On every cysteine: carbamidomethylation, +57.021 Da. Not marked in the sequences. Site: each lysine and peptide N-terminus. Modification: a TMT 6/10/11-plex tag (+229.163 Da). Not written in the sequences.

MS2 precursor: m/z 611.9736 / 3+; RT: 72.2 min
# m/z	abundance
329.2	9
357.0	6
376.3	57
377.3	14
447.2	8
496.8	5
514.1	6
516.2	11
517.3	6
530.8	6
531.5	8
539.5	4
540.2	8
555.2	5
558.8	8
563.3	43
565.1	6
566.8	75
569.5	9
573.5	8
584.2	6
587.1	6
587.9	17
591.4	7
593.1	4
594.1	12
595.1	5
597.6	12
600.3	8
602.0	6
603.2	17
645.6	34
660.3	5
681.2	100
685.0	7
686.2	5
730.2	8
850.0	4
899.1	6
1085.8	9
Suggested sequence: VPSFSEDS[Phospho]AASAK [very low, 35%]; else VPSFS[Phospho]EDSAASAK [very low, 25%]; else VPSFSEDSAAS[Phospho]AK [very low, 25%]; else VPS[Phospho]FSEDSAASAK [very low, 5%]
From protein: Protein transport protein Sec16B (Sec16b, Q91XT4)
Observed mass: 1832.899 Da
Assigned peaks (top candidate): 376.3 y1, 447.2 y2, 587.9 y9^2, 329.2 b1, 660.3 b4, 516.2 y3-H2O, 530.8 b8-H3PO4^2, 566.8 b9-H3PO4^2, 602.0 b10-H3PO4^2, 645.6 b11-H3PO4^2, 681.2 b12-H3PO4^2, 377.3 y1 isotope

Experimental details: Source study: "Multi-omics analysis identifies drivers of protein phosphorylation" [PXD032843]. This sample is of Mus musculus origin. Recorded for this sample: strain: Collaborative Cross strains (mixed in multiplex); material: liver; treatment: fasted 6 hours; extract: Fe-NTA phosphopeptide enrichment; multiplexed samples: male and female mice of 58 Collaborative Cross strains plus pooled reference. The digest was prepared with trypsin. Fragmentation mode: CID. Expect fragment mass errors of up to 0.5 m/z.